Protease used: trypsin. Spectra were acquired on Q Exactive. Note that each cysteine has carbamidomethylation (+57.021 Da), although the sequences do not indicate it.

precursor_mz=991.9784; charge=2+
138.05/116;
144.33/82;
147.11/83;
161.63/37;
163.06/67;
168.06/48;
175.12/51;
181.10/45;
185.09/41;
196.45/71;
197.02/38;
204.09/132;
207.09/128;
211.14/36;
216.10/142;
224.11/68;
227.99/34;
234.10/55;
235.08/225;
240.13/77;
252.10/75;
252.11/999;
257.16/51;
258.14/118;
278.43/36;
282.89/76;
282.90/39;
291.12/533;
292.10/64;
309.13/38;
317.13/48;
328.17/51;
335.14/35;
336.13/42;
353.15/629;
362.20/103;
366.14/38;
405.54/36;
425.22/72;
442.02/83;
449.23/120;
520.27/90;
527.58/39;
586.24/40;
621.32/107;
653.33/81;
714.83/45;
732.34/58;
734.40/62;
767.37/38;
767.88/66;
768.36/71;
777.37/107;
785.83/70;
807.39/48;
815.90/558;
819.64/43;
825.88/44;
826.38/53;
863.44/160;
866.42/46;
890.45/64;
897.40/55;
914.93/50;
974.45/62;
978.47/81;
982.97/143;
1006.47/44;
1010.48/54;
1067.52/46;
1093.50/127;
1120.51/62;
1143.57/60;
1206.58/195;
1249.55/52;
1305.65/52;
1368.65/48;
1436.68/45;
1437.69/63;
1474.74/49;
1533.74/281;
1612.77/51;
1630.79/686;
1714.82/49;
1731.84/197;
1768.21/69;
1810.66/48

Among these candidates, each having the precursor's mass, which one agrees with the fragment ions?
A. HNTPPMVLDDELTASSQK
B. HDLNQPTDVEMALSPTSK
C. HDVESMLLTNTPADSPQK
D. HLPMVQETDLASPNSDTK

Selected: A, HNTPPMVLDDELTASSQK.

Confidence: 98%
Fragment annotation: y1 147.11 | y3 362.20 | y4 449.23 | y5 520.27 | y6 621.32 | y7 734.40 | y8 863.44 | y9 978.47 | y10 1093.50 | y11 1206.58 | y12 1305.65 | y12(2+) 653.33 | y13 1436.68 | y14 1533.74 | y14(2+) 767.37 | y15 1630.79 | y15(2+) 815.90 | y16 1731.84 | y16(2+) 866.42 | b2 252.11 | b3 353.15 | b7 777.37 | b8 890.45 | b10 1120.51 | b11 1249.55 | b13(2+) 732.34 | y2-H2O 257.16 | y2-NH3 258.14 | y15-H2O 1612.77 | y15-NH3(2+) 807.39 | y16-NH3 1714.82 | y17-NH3(2+) 914.93 | b2-H2O 234.10 | b2-NH3 235.08 | b3-H2O 335.14 | b3-NH3 336.13 | a2 224.11 | parent-H2O(2+) 982.97 | internal NT 216.10 | internal PMV 328.17 | internal PPMV 425.22 | y14(2+) iso1 767.88 | y13 iso1 1437.69